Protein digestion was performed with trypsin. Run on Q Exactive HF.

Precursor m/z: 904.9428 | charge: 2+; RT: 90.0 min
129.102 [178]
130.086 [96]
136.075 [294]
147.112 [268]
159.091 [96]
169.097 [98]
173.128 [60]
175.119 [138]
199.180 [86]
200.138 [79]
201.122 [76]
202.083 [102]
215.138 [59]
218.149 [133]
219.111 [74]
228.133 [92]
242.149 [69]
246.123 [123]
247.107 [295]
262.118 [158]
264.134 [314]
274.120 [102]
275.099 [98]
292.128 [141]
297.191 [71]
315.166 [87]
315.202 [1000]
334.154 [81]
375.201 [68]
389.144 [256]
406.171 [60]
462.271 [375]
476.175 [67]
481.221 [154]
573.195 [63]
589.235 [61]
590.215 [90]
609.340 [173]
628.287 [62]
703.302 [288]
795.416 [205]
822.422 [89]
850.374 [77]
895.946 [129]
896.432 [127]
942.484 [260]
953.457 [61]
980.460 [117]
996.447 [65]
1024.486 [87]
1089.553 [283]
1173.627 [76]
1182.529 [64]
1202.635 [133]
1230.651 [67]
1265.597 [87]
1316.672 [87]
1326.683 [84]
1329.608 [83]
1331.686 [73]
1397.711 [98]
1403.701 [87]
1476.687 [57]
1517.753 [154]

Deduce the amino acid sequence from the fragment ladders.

Charge 2+ and m/z 904.9428 put the neutral mass of the precursor at 1807.871 Da.

Here is the y series, read from the C-terminus and starting from water plus a proton (19.018):
y1 147.112: +128.094 = K
y2 218.149: +71.037 = A
y3 315.202: +97.053 = P
y4 462.271: +147.069 = F
y5 609.340: +147.069 = F
y6 795.416: +186.076 = W
y7 942.484: +147.068 = F
y8 1089.553: +147.069 = F
y9 1202.635: +113.082 = L/I
y10 1316.672: +114.037 = N
y11 1403.701: +87.029 = S
y12 1517.753: +114.052 = N
Delta (MH+ - last y): 291.13 = possibly Q + Y

The b series is read from the N-terminus and starts from a proton (1.007):
b2 292.128: +291.121 = possibly Q + Y
b3 406.171: +114.043 = N

These singly charged ions give only part of the sequence: <291.121>NSNLFFWFFPAK. Read L as L or I.

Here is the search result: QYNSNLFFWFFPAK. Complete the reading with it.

QY weighs 291.122, for the gap of 291.121.
Total: 1807.872 Da calculated, 1807.871 Da from the precursor.

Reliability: 99%
Assignments:
147.11  y1
218.15  y2
315.20  y3
462.27  y4
609.34  y5
795.42  y6
942.48  y7
1089.55  y8
1202.64  y9
1316.67  y10
1403.70  y11
1517.75  y12
292.13  b2
406.17  b3
129.10  y1-H2O
130.09  y1-NH3
200.14  y2-H2O
201.12  y2-NH3
297.19  y3-H2O
274.12  b2-H2O
275.10  b2-NH3
389.14  b3-NH3
476.18  b4-NH3
589.24  b5-H2O
590.22  b5-NH3
703.30  b6-NH3
850.37  b7-NH3
996.45  b8-H2O
1182.53  b9-H2O
1329.61  b10-H2O
264.13  a2
896.43  parent-NH3++
169.10  int. PA
202.08  int. NS
228.13  int. NL
315.17  int. SNL
334.15  int. FW
375.20  int. NLF
481.22  int. FFW
628.29  int. FFWF
136.08  imm(Y)
159.09  imm(W)